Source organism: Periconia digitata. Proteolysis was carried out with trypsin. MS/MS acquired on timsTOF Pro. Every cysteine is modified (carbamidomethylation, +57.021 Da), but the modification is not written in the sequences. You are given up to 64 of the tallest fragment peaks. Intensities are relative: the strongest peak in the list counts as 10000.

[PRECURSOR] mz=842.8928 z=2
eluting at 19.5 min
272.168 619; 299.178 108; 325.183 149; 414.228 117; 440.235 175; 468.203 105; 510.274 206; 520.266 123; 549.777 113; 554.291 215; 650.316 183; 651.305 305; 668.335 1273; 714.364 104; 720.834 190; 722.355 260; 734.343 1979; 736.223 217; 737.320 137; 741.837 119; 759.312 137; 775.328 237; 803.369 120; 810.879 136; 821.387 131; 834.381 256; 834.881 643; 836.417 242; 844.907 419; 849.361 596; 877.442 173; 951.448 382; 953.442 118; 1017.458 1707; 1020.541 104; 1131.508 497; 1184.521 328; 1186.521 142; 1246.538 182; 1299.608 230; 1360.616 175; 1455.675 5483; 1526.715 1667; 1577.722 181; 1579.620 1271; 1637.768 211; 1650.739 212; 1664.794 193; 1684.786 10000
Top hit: SAAPINNPADPSYDPR
Estimated confidence: 0.90
Alternative assignments: none found
PTMs: none; Formula: C72H109N21O26; Calculated mass: 1683.7853 Da; Mass error: -8.4 ppm; Explained intensity: 78%; Backbone bonds with an ion: 7 of 15; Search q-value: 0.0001; Protein: Paf1-domain-containing protein (PDIGIT_LOCUS13454, A0A9W4XQ90); Residues: 246-261; Species: Periconia digitata; Precursor neutral mass: 1683.771 Da
Peak annotations:
y2: 272.168
y6: 734.343
y7: 849.361
y9: 1017.458
y10: 1131.508
y13: 1455.675
y14: 1526.715
b6: 554.291
b7: 668.335
b9: 836.417
b10: 951.448
b7-H2O: 650.316
b7-NH3: 651.305
precursor-NH3 2+: 834.381
precursor: 1684.786
internal PIN: 325.183
internal PADPS: 468.203